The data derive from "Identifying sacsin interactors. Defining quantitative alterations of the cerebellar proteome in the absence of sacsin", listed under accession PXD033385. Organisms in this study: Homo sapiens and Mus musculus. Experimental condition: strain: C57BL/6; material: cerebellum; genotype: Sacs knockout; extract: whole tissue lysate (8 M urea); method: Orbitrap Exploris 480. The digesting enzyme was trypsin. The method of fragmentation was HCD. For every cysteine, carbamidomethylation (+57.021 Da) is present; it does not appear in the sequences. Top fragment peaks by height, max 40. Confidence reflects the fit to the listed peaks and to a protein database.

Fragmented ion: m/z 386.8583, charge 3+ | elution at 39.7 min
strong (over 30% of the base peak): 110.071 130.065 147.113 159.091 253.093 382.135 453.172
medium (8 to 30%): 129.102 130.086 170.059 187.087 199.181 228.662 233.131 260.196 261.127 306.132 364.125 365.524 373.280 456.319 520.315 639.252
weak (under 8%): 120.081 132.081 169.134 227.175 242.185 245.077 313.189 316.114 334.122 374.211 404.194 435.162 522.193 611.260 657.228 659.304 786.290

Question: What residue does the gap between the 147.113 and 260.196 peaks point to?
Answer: The gap amounts to 113.083; the matching residue is leucine or isoleucine (L/I) at residue mass 113.084.

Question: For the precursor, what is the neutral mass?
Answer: With 1.00728 as the proton mass, (m/z − 1.00728) × 3 = 1157.553 Da.

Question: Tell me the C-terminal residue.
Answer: K, lysine.

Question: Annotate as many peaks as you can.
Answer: 147.113 (y1 +K); 260.196 (y2 +L); 373.280 (y3 +I); 520.315 (y4 +M(ox)); 253.093 (b2 +HD); 382.135 (b3 +E); 453.172 (b4 +A); 639.252 (b5 +W); 786.290 (b6 +M(ox)); 129.102 (y1-H2O); 130.086 (y1-NH3); 242.185 (y2-H2O); 456.319 (y4-CH4SO); 364.125 (b3-H2O); 435.162 (b4-H2O); 611.260 (a5); 365.524 (prec-CH4SO+++); 199.181 (IL-CO internal); 227.175 (IL internal); 233.131 (M(ox)I-CO internal); 245.077 (DE internal); 261.127 (M(ox)I internal); 316.114 (DEA internal); 334.122 (WM(ox) internal); 374.211 (M(ox)IL internal); 110.071 (imm(H)); 159.091 (imm(W))

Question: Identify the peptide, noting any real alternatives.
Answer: HDEAWM(ox)ILK
Confidence in the match: confident
Alternatives: -

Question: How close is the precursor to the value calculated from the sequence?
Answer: Compared with the calculated m/z (386.8586), the error amounts to -0.7 ppm.

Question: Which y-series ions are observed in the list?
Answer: y1, y2, y3 and y4.

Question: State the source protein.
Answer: Synaptic vesicle glycoprotein 2B (SV2B, Q7L1I2, Homo sapiens), residues 310 to 318 (not unique: other genes encoding it, 3).

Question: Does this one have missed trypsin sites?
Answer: No site was missed.